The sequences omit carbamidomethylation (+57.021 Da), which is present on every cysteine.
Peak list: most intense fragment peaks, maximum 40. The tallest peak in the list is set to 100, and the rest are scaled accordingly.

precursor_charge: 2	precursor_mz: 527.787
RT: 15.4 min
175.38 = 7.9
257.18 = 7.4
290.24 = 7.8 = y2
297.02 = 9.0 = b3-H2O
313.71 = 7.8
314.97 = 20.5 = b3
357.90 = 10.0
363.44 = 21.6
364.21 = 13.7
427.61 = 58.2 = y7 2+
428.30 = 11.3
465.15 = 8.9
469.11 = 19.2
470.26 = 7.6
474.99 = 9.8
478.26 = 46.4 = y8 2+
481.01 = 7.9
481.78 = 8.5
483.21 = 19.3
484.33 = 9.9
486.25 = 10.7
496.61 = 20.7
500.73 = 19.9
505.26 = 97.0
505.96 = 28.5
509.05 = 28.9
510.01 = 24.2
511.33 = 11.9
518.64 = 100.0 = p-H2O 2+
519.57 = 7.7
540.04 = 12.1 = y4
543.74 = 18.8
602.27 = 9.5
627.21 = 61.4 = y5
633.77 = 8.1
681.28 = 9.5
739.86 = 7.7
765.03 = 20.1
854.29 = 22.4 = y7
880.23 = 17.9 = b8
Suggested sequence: VTNLSHLDR
How sure: 99%
Mods: none
Calculated monoisotopic mass: 1053.5567 Da
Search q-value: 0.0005
Protein match: UDP-N-acetylglucosamine 1-carboxyvinyltransferase (murA, A0A2T5IN66)
Organism: Trichococcus patagoniensis

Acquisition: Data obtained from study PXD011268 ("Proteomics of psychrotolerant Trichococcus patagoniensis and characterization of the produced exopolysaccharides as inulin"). organism=Trichococcus patagoniensis. Sample conditions: strain: DSM 18806T; material: cells; treatment: growth at 30 °C; extract: French press lysate, in-gel tryptic digest; fraction: gel slice b. Enzyme used for proteolysis: trypsin. Data were collected with CID fragmentation on LTQ Orbitrap. MS2 resolution: low (0.5 m/z tolerance).